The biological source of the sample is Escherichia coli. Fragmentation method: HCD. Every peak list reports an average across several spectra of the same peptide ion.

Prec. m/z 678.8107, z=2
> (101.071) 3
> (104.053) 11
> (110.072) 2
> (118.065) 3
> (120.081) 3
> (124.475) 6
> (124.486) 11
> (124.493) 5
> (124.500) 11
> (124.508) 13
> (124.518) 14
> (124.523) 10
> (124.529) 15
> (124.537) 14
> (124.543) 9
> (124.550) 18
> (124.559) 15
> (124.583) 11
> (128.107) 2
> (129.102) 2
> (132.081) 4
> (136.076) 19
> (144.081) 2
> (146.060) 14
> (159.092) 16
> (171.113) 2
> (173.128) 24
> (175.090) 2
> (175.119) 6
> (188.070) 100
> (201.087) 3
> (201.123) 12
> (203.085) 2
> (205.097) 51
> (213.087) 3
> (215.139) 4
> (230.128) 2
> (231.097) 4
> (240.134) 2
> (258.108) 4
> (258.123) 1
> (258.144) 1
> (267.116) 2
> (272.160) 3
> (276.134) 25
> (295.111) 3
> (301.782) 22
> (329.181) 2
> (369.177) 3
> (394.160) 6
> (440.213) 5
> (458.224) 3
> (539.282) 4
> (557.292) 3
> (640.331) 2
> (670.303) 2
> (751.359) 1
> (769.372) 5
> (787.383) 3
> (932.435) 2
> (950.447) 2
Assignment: TVAEGVTEYMAW
P(correct): 99%
Molecular formula: C61H89N13O20S; Monoisotopic mass: 1355.6068 Da; Cleavages seen: 8 of 11; Organism: Escherichia coli
Explained peaks: y1 205.097, y2 276.134, b2 201.123, b3 272.160, b5 458.224, b6 557.292, b8 787.383, b9 950.447, y2-18 258.123, b5-18 440.213, b6-18 539.282, b7-18 640.331, b8-18 769.372, b9-18 932.435, a2 173.128, parent-17^2 670.303, internal GVT-18 240.134, internal AEG 258.108, internal GVT 258.144, internal TEY 394.160, M immonium 104.053, Y immonium 136.076, W immonium 159.092